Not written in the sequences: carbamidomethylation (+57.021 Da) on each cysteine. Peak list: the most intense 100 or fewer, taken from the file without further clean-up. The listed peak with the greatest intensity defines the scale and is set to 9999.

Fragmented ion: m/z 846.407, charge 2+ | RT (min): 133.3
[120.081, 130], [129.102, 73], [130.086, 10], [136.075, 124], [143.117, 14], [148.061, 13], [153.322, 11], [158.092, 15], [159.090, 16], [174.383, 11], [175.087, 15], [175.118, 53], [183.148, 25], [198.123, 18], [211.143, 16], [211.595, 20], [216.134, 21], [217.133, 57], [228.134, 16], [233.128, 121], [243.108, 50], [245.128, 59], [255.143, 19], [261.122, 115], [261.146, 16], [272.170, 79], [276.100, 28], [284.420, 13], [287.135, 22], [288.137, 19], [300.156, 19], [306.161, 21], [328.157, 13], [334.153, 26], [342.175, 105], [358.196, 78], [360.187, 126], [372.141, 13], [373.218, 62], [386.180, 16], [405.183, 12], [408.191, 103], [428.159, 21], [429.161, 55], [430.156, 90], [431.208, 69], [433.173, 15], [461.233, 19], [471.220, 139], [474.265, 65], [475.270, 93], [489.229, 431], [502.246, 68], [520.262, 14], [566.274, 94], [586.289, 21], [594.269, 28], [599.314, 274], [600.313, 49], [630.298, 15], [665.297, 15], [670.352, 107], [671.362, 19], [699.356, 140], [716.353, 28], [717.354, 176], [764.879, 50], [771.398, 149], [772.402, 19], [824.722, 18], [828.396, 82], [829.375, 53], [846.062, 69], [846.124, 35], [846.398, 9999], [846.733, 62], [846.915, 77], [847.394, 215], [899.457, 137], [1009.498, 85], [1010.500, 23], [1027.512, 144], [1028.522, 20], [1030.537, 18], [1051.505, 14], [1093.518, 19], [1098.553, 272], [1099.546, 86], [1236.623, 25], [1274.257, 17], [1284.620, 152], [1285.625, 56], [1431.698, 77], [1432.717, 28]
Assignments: y1 +R (175.12), y2 +P (272.17), y3 +T (373.22), y5 +PE (599.31), y6 +A (670.35), y7 +T (771.40), y8 +Q (899.46), y9 +Q (1027.51), y10 +A (1098.55), y11 +W (1284.62), y12 +F (1431.70), y12 2+ (716.35), y13 2+ +P (764.88), b2 +YP (261.12), b3 +F (408.19), b4 +W (594.27), b9 (1093.52), y1-NH3 (158.09), y2-NH3 (255.14), y9-H2O (1009.50), a2 (233.13), a4 (566.27), PF-CO internal (217.13), PF internal (245.13), FW-CO internal (306.16), FW internal (334.15), WAQ internal (386.18), PFW internal (431.21), PFWA internal (502.25), PFWAQ internal (630.30), imm F (120.08), imm Y (136.08), imm W (159.09), y5 iso1 (600.31), y7 iso1 (772.40), y9-H2O iso1 (1010.50), y9 iso1 (1028.52), y11 iso1 (1285.63)
Likeliest peptide: YPFWAQQTAPETPR
Certainty: strong
Calculated monoisotopic mass: 1690.8104 Da
Share of listed intensity explained: 19%
Measured neutral mass: 1690.799 Da
Cleavage: one end was not made by the enzyme

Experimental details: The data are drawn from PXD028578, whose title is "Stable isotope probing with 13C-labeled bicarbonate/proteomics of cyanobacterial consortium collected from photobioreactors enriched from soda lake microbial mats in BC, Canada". Sample from Phormidium sp. OSCR. Recorded for this sample: material: cell pellet; treatment: 13C-bicarbonate (2% 13C); setting: stirred photobioreactor, 16:8 h light:dark. Protease for the digest: trypsin. Spectra were recorded on Q Exactive using HCD fragmentation.